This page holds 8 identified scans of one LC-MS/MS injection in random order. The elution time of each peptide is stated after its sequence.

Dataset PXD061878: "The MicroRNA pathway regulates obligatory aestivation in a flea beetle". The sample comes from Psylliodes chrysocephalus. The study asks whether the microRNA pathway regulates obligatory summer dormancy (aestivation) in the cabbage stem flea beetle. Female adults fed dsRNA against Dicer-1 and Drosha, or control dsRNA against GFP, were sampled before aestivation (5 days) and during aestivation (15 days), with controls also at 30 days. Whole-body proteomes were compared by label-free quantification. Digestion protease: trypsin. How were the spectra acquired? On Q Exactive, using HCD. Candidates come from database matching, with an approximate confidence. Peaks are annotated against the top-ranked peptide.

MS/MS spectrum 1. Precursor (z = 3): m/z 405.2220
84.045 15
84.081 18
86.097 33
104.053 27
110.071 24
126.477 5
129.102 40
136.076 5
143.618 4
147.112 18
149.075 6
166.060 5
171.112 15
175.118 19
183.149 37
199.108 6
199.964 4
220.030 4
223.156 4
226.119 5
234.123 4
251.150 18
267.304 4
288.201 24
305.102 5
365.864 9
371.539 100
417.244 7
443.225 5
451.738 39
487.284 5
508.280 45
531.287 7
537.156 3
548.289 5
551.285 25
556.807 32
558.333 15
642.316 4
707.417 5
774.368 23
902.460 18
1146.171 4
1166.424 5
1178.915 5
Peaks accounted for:
immonium E-H2O	84.045
immonium K-NH3	84.081
immonium L/I	86.097
a2	171.112
y1	175.118
b2	199.108
y2	288.201
y9^3+	371.539
y3	417.244
y7-NH3^2+	443.225
y7^2+	451.738
y8^2+	508.280
y4	531.287
y9-NH3^2+	548.289
y9^2+	556.807
y5-NH3	642.316
y6	774.368
y7	902.460
Peptide: TPIKDQNEIR
Match confidence: 99%
Recorded at 15.3 min

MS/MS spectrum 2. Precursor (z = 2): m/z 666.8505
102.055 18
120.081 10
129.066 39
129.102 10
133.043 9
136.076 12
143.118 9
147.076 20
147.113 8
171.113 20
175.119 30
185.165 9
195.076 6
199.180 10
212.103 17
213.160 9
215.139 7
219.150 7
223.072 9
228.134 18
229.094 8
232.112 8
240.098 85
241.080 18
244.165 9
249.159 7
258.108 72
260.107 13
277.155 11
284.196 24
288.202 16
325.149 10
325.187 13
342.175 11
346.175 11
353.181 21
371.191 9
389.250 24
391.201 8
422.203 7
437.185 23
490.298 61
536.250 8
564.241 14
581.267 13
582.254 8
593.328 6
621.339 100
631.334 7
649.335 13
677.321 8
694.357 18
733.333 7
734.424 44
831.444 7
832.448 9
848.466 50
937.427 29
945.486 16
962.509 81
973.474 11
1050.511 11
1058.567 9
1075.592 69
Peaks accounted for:
a1	102.055
y1	175.119
int. TL	215.139
int. LN	228.134
int. NN	229.094
b2-H2O	240.098
b2-NH3	241.080
b2	258.108
y2	288.202
int. LNN	342.175
b3-H2O	353.181
b3	371.191
y3	389.250
y4	490.298
b5-H2O	581.267
b5-NH3	582.254
y10-H2O^2+	593.328
y5	621.339
b6-H2O	694.357
y6	734.424
y7-NH3	831.444
y7	848.466
y8-NH3	945.486
y8	962.509
y9-NH3	1058.567
y9	1075.592
Peptide: EQLNNLMTTLR
Match confidence: 99%
Likely co-fragmented peptide: AVLIGFGDSETPK/2 at m/z 667.35, with y1 147.113, b2 171.113, y2 244.165, b3 284.196, y7 733.333, y9 937.427, y10 1050.511
Recorded at 45.1 min

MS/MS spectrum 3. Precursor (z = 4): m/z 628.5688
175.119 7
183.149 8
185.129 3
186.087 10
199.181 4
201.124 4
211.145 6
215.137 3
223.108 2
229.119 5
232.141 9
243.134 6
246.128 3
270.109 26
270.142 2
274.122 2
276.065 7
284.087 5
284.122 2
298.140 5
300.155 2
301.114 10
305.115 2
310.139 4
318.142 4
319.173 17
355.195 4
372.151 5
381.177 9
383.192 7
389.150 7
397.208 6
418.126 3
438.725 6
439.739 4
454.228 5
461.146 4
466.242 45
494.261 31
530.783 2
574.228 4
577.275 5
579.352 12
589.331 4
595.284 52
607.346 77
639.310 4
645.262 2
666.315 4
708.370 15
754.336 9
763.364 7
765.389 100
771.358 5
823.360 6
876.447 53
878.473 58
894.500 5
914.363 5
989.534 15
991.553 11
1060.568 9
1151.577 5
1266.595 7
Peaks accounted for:
y1	175.119
a2	183.149
int. AL	185.129
int. GQ	186.087
int. DL-CO	201.124
b2	211.145
int. LE-CO	215.137
int. DL	229.119
y2	232.141
int. LE	243.134
int. C[Carbamidomethyl]I-CO	246.128
int. PGD	270.109
int. C[Carbamidomethyl]I	274.122
int. DC[Carbamidomethyl]	276.065
int. PDA	284.122
int. DAL	300.155
int. GQD	301.114
int. PPD	310.139
y3	319.173
int. AGQD	372.151
int. PPDA	381.177
int. LPGD	383.192
int. DC[Carbamidomethyl]I	389.150
int. PDAL	397.208
y8^2+	439.739
int. PGDLA	454.228
int. GQDC[Carbamidomethyl]	461.146
y4	466.242
b5	494.261
y5-H2O	577.275
a6	579.352
b6-H2O	589.331
y5	595.284
b6	607.346
y6	708.370
y7	765.389
b9	876.447
y8	878.473
b10	989.534
y9	991.553
b11	1060.568
y10	1151.577
Peptide: LPPDALPGDLAGQDC[Carbamidomethyl]ILGLEFSGR
Match confidence: 99%
Recorded at 80.0 min

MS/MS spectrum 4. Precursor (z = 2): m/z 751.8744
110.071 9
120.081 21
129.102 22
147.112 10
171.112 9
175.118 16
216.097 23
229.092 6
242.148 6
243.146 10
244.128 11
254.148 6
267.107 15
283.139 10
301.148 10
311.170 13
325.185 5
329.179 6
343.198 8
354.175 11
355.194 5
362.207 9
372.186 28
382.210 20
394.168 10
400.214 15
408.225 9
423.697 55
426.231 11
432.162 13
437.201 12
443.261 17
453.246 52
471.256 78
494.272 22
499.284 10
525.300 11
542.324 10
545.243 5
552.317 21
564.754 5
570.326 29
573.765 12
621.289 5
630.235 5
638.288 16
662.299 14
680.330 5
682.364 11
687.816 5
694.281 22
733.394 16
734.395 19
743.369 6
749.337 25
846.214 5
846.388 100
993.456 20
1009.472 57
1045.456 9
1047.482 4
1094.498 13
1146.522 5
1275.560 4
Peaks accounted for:
immonium H	110.071
immonium F	120.081
y1	175.118
b4	494.272
y10-H2O^2+	564.754
y10^2+	573.765
y11^2+	638.288
y6	682.364
y12^2+	687.816
prec-NH3^2+	743.369
y9	1009.472
y10	1146.522
y11	1275.560
Peptide: KVEHPDDFAAAFR
Match confidence: 99%
Recorded at 27.1 min

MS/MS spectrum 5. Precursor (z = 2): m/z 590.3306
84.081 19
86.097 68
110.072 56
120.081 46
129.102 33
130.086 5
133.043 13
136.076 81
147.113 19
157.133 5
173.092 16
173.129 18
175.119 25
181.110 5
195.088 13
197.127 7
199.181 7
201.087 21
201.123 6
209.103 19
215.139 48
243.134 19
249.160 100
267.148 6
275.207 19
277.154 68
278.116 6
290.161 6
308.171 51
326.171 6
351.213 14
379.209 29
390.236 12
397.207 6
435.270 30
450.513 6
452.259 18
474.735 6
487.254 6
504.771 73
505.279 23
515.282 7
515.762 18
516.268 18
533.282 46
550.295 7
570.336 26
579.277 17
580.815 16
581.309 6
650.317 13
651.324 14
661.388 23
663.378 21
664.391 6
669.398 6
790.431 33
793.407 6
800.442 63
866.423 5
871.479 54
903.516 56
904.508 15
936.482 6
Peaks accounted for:
immonium L/I	86.097
immonium H	110.072
immonium F	120.081
y1	175.119
int. HA-CO	181.110
int. GH	195.088
int. HA	209.103
b3-H2O	290.161
b3	308.171
a4	351.213
b4	379.209
y3	435.270
y8^2+	504.771
b5	516.268
y9^2+	533.282
y4	550.295
prec-H2O^2+	580.815
prec-NH3^2+	581.309
y5	663.378
y6	800.442
y7	871.479
Peptide: IGHAHLDLFR isolated at M+1
Match confidence: 90%
Likely co-fragmented peptide: LYLEASLDKK/2 at m/z 590.33, with y1 147.113, y2 275.207, b2 277.154, b3 390.236, y6 661.388, b7 790.431, y8 903.516
Recorded at 26.4 min

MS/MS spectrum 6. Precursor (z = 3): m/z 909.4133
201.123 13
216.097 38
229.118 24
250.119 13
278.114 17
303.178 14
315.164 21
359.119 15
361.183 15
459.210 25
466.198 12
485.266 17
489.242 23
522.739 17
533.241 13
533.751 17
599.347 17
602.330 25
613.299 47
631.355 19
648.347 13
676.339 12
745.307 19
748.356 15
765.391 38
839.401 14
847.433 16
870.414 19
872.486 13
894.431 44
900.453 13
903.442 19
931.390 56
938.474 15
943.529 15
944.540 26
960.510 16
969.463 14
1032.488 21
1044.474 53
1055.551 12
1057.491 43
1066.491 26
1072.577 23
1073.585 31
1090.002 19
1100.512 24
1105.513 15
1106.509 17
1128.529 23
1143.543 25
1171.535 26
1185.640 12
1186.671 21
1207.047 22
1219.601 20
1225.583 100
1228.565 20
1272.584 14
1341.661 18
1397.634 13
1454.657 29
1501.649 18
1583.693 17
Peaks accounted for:
int. VE-CO	201.123
int. VE	229.118
int. EGGD	359.119
y3	361.183
b8^2+	466.198
y4	489.242
b9^2+	522.739
y5	602.330
y10^2+	613.299
b7	745.307
y6-NH3	748.356
y6	765.391
y7	894.431
b8	931.390
b9	1044.474
y8	1057.491
y19^2+	1100.512
y9	1128.529
b10	1143.543
y10	1225.583
b11	1272.584
y12	1397.634
y13	1454.657
b14	1501.649
y14	1583.693
Peptide: FAHNGSMWIVEGGDPAYEYIQADR
Match confidence: 99%
Recorded at 60.1 min

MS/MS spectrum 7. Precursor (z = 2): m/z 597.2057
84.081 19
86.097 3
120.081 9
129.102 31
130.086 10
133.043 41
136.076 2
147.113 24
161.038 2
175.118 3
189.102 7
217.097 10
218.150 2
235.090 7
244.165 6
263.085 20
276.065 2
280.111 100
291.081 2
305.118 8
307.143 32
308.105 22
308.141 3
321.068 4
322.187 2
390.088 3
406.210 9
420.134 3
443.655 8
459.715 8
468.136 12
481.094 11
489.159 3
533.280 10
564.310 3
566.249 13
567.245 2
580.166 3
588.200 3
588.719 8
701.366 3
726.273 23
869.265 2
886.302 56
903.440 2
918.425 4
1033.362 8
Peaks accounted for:
immonium K-NH3	84.081
immonium F	120.081
y1-H2O	129.102
y1-NH3	130.086
a1	133.043
y1	147.113
a2	280.111
y2	307.143
b2	308.105
int. C[Carbamidomethyl]C[Carbamidomethyl]	321.068
y3	406.210
int. C[Carbamidomethyl]C[Carbamidomethyl]V	420.134
y6^2+	443.655
b3	468.136
int. C[Carbamidomethyl]C[Carbamidomethyl]C[Carbamidomethyl]V	580.166
prec-H2O^2+	588.200
y5	726.273
y6	886.302
y7	1033.362
Peptide: C[Carbamidomethyl]FC[Carbamidomethyl]C[Carbamidomethyl]C[Carbamidomethyl]VC[Carbamidomethyl]K
Match confidence: 99%
Recorded at 18.4 min

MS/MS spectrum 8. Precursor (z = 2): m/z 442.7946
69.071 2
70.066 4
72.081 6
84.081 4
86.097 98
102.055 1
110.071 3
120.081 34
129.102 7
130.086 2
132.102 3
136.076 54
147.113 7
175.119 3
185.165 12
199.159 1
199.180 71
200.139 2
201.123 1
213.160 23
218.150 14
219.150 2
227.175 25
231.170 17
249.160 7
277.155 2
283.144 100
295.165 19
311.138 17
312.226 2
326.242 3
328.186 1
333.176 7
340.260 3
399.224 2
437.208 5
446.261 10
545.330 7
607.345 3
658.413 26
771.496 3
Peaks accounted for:
immonium V	72.081
immonium K-NH3	84.081
immonium L/I	86.097
y1-H2O	129.102
y1-NH3	130.086
y1	147.113
int. LV-CO	185.165
a2	199.180
y2-H2O	200.139
y2-NH3	201.123
int. LV	213.160
y2	218.150
b2	227.175
int. ILV	326.242
int. VLD	328.186
y3	333.176
b3	340.260
int. VLDA	399.224
y4	446.261
y5	545.330
y6	658.413
y7	771.496
Peptide: IILVLDAK
Match confidence: 99%
Recorded at 43.8 min